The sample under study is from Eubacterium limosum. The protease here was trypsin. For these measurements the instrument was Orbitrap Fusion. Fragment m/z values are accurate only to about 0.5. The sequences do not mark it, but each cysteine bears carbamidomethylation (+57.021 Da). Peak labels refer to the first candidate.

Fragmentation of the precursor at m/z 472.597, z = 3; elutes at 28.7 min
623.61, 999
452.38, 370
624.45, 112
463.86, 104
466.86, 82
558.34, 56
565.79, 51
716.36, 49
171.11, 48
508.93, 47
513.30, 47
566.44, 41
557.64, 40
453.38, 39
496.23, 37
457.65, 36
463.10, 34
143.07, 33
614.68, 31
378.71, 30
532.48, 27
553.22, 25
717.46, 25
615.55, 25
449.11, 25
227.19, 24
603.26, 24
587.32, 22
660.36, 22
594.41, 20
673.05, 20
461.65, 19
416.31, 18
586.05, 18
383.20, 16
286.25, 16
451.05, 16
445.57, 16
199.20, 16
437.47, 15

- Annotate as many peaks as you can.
  452.38  y7++
508.93  y8++
565.79  y9++
623.61  y10++
171.11  b2
513.30  b5
660.36  b6
496.23  b5-NH3
143.07  a2
466.86  parent-H2O+++

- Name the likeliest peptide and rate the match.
  AVDNIFNTLRPR (confident)